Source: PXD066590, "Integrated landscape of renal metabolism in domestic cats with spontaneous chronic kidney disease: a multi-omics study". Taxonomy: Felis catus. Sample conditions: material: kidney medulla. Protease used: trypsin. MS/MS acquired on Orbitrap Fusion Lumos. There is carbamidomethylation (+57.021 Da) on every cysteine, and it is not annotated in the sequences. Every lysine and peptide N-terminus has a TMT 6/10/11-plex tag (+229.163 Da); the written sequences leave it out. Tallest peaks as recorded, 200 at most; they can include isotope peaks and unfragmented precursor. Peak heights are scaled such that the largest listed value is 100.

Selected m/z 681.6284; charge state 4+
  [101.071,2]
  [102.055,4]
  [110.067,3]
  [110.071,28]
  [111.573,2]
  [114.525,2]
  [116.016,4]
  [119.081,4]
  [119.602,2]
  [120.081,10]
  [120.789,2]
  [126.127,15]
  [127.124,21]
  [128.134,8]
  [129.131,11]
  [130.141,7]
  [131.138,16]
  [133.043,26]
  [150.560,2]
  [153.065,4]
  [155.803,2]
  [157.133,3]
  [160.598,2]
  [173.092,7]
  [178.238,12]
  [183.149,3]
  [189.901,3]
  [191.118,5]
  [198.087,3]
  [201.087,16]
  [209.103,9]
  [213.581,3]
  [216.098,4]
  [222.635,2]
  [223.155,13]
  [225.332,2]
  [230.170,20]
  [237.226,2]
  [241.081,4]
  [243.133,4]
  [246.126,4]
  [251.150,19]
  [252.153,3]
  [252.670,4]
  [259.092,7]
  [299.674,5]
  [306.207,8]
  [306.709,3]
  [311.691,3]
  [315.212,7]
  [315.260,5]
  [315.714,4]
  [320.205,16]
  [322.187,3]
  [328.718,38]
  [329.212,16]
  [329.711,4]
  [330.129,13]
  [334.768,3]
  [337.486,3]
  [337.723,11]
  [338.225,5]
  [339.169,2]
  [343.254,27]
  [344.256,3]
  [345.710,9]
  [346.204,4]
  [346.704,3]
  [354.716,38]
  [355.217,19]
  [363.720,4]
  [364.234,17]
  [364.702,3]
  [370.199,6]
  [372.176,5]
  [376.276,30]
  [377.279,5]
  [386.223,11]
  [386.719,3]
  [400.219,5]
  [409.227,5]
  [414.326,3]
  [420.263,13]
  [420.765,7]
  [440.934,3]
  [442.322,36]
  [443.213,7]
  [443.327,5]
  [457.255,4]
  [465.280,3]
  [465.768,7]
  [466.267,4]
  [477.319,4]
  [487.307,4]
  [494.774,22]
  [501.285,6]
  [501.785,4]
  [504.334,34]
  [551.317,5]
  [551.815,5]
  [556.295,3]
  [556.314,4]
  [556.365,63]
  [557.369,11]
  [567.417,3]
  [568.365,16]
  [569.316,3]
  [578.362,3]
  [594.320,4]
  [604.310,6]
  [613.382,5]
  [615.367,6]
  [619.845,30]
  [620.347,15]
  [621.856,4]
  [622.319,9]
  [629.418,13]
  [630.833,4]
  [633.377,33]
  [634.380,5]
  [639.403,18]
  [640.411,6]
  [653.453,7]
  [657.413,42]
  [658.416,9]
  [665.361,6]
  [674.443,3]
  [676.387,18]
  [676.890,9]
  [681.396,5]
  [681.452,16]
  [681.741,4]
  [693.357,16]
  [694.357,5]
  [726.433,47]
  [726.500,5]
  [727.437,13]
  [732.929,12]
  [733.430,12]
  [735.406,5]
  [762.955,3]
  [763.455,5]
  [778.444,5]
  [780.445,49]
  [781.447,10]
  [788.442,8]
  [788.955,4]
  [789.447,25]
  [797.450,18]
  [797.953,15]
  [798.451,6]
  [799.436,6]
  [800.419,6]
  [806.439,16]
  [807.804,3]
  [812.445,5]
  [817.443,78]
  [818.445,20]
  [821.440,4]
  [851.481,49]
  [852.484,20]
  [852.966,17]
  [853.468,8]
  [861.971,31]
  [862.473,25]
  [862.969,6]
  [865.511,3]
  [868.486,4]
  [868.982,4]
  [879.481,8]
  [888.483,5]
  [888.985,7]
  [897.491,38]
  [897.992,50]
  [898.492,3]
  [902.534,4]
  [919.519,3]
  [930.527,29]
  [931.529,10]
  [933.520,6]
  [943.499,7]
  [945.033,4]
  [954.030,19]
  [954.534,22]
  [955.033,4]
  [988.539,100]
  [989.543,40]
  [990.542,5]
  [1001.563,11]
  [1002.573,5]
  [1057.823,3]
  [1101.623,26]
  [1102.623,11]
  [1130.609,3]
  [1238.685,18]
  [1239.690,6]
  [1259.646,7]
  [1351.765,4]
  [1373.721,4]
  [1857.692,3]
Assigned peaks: 376.276: y(1); 504.334: y(2); 252.670: y(2)++; 633.377: y(3); 780.445: y(4); 851.481: y(5); 988.539: y(6); 494.774: y(6)++; 1101.623: y(7); 551.317: y(7)++; 1238.685: y(8); 619.845: y(8)++; 1351.765: y(9); 676.387: y(9)++; 732.929: y(10)++; 797.450: y(11)++; 861.971: y(12)++; 897.491: y(13)++; 954.030: y(14)++; 343.254: b(1); 442.322: b(2); 556.365: b(3); 657.413: b(4); 817.443: b(5); 930.527: b(6); 1001.563: b(7); 1130.609: b(8); 1259.646: b(9); 868.486: b(13)++; 487.307: y(2)-NH3; 615.367: y(3)-H2O; 788.442: y(11)-H2O++; 852.966: y(12)-H2O++; 888.483: y(13)-H2O++; 888.985: y(13)-NH3++; 945.033: y(14)-H2O++; 639.403: b(4)-H2O; 799.436: b(5)-H2O; 800.419: b(5)-NH3; 315.260: a(1); 414.326: a(2); 629.418: a(4); 789.447: a(5); 902.534: a(6); 173.092: internal AE-CO; 198.087: internal NT-H2O; 201.087: internal AE; 209.103: internal HA; 216.098: internal NT; 223.155: internal LH-CO; 241.081: internal EE-H2O; 243.133: internal EL; 251.150: internal LH; 259.092: internal EE; 322.187: internal IHA; 330.129: internal AEE; 364.234: internal LLH; 372.176: internal EEL; 443.213: internal LAEE; 477.319: internal LLHI; 101.071: immonium Q; 102.055: immonium E; 110.071: immonium H; 120.081: immonium F; 133.043: immonium C(cam); 230.170: intact tag; 126.127: reporter; 127.124: reporter; 128.134: reporter; 129.131: reporter; 130.141: reporter; 131.138: reporter; 252.153: internal LH 13C; 344.256: b(1) 13C; 377.279: y(1) 13C; 443.327: b(2) 13C; 551.815: y(7)++ 13C; 557.369: b(3) 13C; 620.347: y(8)++ 13C; 634.380: y(3) 13C; 640.411: b(4)-H2O 13C; 658.416: b(4) 13C; 676.890: y(9)++ 13C; 733.430: y(10)++ 13C; 781.447: y(4) 13C; 797.953: y(11)++ 13C; 798.451: y(11)++ 13C2; 818.445: b(5) 13C; 852.484: y(5) 13C; 853.468: y(12)-H2O++ 13C; 862.473: y(12)++ 13C; 862.969: y(12)++ 13C2; 868.982: b(13)++ 13C; 897.992: y(13)++ 13C; 898.492: y(13)++ 13C2; 931.529: b(6) 13C; 954.534: y(14)++ 13C; 955.033: y(14)++ 13C2; 989.543: y(6) 13C; 990.542: y(6) 13C2; 1002.573: b(7) 13C; 1102.623: y(7) 13C; 1239.690: y(8) 13C
Best candidate: LVNTCLAEELLHIHAFEQK (confident, 99%)
Modifications: only the fixed ones
Chemical formula: C117[13C]8H201N29[15N]2O34S
Precursor mass error: -1.4 ppm
Source protein: BolA family member 2 (BOLA2, A0ABI7ZX86)
Location: 55-73